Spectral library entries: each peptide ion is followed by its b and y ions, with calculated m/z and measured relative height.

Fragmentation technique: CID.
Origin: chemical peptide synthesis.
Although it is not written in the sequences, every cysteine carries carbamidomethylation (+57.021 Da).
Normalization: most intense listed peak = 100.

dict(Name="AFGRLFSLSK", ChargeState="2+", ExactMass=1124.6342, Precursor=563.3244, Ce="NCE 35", mz_array=[219.113, 234.145, 347.229, 390.214, 432.235, 434.261, 446.756, 454.272, 490.272, 527.806, 545.319, 581.329, 692.388, 694.413, 779.420, 892.504, 907.536, 979.536], intensity_array=[3, 31, 10, 2, 19, 22, 2, 10, 5, 15, 16, 8, 33, 9, 23, 100, 18, 74], ion=["b2", "y2", "y3", "b7++", "b4", "y4", "b8++", "y8++", "b9++", "y9++", "b5", "y5", "b6", "y6", "b7", "b8", "y8", "b9"])

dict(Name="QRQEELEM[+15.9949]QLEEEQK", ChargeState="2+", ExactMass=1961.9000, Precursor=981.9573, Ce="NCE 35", mz_array=[404.214, 525.742, 533.257, 542.268, 662.299, 671.311, 775.383, 780.354, 784.395, 903.442, 908.905, 913.437, 917.928, 1050.477, 1060.473, 1179.520, 1188.531, 1292.604, 1301.615, 1421.646, 1430.658, 1559.701, 1688.743], intensity_array=[3, 3, 17, 3, 10, 10, 13, 7, 10, 10, 20, 23, 100, 17, 3, 7, 7, 10, 13, 7, 20, 10, 13], ion=["y3", "y8++", "y4", "b4", "y5", "b5", "y6", "b12++", "b6", "y7", "b14++", "b7", "y14++", "y8", "b8", "y9", "b9", "y10", "b10", "y11", "b11", "b12", "b13"])

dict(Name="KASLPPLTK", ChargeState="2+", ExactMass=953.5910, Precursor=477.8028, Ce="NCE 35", mz_array=[147.113, 200.139, 229.652, 248.160, 249.158, 287.171, 354.226, 361.245, 400.255, 404.750, 458.297, 497.308, 555.350, 668.434, 707.445, 755.466, 808.493, 826.503], intensity_array=[5, 13, 3, 13, 10, 2, 3, 2, 22, 3, 6, 2, 94, 14, 19, 81, 22, 100], ion=["y1", "b2", "y4++", "y2", "b5++", "b3", "b7++", "y3", "b4", "b8++", "y4", "b5", "y5", "y6", "b7", "y7", "b8", "y8"])

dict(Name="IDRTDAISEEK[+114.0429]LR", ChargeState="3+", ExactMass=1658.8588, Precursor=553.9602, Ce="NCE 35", mz_array=[175.119, 229.118, 243.637, 265.674, 288.203, 330.195, 336.669, 385.219, 393.211, 394.717, 436.727, 438.233, 486.267, 494.775, 501.249, 530.341, 565.770, 587.807, 601.294, 659.383, 672.331, 686.839, 716.381, 743.381, 773.895, 785.415, 788.426, 872.447, 875.458, 988.542, 1001.490, 1130.532], intensity_array=[9, 1, 1, 2, 28, 6, 4, 21, 6, 5, 11, 67, 4, 7, 9, 58, 2, 8, 16, 65, 73, 15, 4, 21, 14, 100, 34, 15, 61, 1, 7, 4], ion=["y1", "b2", "b4++", "y3++", "y2", "y4++", "b6++", "b3", "b7++", "y5++", "b8++", "y6++", "b4", "y7++", "b9++", "y3", "b10++", "y9++", "b5", "y4", "b6", "b11++", "y11++", "b12++", "y12++", "b7", "y5", "b8", "y6", "y7", "b9", "b10"])

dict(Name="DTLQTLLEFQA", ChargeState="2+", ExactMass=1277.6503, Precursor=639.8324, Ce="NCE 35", mz_array=[217.082, 218.114, 330.166, 365.182, 458.225, 494.225, 559.272, 607.309, 672.356, 720.393, 785.440, 821.440, 914.483, 949.499, 1061.551, 1062.583, 1189.610], intensity_array=[6, 6, 4, 33, 17, 69, 31, 94, 67, 19, 100, 25, 60, 10, 21, 12, 2], ion=["b2", "y2", "b3", "y3", "b4", "y4", "b5", "y5", "b6", "y6", "b7", "y7", "b8", "y8", "b9", "y9", "b10"])

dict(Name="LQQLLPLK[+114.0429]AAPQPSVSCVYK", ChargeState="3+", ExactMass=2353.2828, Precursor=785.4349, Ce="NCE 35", mz_array=[242.150, 310.176, 370.208, 409.245, 421.707, 470.234, 483.293, 524.829, 534.263, 560.348, 569.275, 582.790, 595.866, 596.377, 618.308, 644.393, 653.827, 656.307, 693.429, 708.422, 755.376, 756.948, 774.896, 806.513, 831.438, 842.408, 849.999, 879.964, 893.515, 936.506, 939.460, 993.048, 1048.651, 1057.077, 1067.519, 1104.596, 1119.688, 1121.107, 1164.572, 1190.726, 1235.609, 1306.646, 1415.837], intensity_array=[6, 3, 12, 1, 2, 7, 15, 6, 2, 3, 6, 67, 61, 87, 10, 2, 3, 5, 3, 17, 4, 5, 7, 4, 2, 2, 1, 81, 2, 48, 51, 33, 43, 100, 2, 4, 3, 2, 59, 33, 3, 2, 1], ion=["b2", "y2", "b3", "y3", "y7++", "y8++", "b4", "b8++", "y9++", "b9++", "y4", "y10++", "b10++", "b5", "y11++", "b11++", "y12++", "y5", "b6", "b12++", "y6", "b13++", "y13++", "b7", "y14++", "y7", "b15++", "y15++", "b16++", "y16++", "y8", "y17++", "b8", "y18++", "y9", "b19++", "b9", "y19++", "y10", "b10", "y11", "y12", "b12"])

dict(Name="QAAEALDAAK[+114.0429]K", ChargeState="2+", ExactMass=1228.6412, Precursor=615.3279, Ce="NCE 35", mz_array=[200.103, 271.140, 389.251, 400.183, 415.740, 460.288, 471.220, 480.261, 515.780, 531.325, 542.275, 551.299, 584.304, 646.352, 699.331, 759.436, 770.368, 830.473, 841.405, 959.516, 1030.553, 1083.543, 1101.590], intensity_array=[6, 7, 24, 8, 2, 26, 18, 8, 20, 55, 1, 5, 9, 100, 13, 68, 4, 66, 6, 21, 28, 14, 1], ion=["b2", "b3", "y2", "b4", "y7++", "y3", "b5", "y8++", "y9++", "y4", "b10++", "y10++", "b6", "y5", "b7", "y6", "b8", "y7", "b9", "y8", "y9", "b10", "y10"])

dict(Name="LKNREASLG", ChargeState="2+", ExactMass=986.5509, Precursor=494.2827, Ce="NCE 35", mz_array=[189.123, 242.186, 276.155, 347.193, 356.709, 373.693, 400.225, 437.741, 456.767, 476.235, 512.330, 632.336, 641.373, 712.410, 746.379, 799.442], intensity_array=[4, 4, 2, 2, 6, 1, 18, 15, 100, 14, 2, 3, 6, 15, 37, 7], ion=["y2", "b2", "y3", "y4", "b6++", "y7++", "b7++", "y8++", "b8++", "y5", "b4", "y6", "b5", "b6", "y7", "b7"])